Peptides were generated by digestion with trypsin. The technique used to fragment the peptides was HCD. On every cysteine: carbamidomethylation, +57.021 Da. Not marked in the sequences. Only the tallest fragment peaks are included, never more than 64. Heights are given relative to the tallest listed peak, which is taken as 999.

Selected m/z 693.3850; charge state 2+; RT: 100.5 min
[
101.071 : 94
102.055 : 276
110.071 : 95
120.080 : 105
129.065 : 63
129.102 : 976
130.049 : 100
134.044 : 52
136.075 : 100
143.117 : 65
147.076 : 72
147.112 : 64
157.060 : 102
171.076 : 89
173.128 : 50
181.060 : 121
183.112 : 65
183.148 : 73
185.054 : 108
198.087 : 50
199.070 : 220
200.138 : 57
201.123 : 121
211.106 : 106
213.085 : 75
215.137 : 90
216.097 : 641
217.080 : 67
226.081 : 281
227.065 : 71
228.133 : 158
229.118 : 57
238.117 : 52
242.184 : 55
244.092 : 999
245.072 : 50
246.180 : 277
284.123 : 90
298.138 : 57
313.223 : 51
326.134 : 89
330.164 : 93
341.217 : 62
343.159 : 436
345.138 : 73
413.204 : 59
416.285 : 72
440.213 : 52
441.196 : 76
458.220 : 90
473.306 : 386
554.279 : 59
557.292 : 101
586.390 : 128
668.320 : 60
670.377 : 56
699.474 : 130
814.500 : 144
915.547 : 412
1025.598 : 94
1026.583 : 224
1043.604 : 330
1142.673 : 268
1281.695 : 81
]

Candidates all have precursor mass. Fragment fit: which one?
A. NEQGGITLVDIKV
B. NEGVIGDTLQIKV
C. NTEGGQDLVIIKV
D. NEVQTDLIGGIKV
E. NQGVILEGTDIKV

D

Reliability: 0.99
Peak assignments:
- b(2)+, 244.092
- a(2)+, 216.097
- b(3)+, 343.159
- y(9)+, 915.547
- y(5)+, 473.306
- y(10)+, 1043.604
- b(2)-H2O+, 226.081
- y(2)+, 246.180
- E immonium, 102.055
- y(11)+, 1142.673
- y(10)-NH3+, 1026.583
- int TD-H2O, 199.070
- int VQ, 228.133
- y(8)+, 814.500
- y(7)+, 699.474
- y(6)+, 586.390
- int EV-CO, 201.123
- int EV-H2O, 211.106
- y(10)-H2O+, 1025.598
- Q immonium, 101.071
- int TDL, 330.164
- int EVQT, 458.220
- b(3)-NH3+, 326.134
- int QTD, 345.138
- y(4)+, 416.285
- b(2)-NH3+, 227.065
- int TD, 217.080
- int LIGG, 341.217
- int EV, 229.118
- int VQ-CO, 200.138
- int IK, 242.184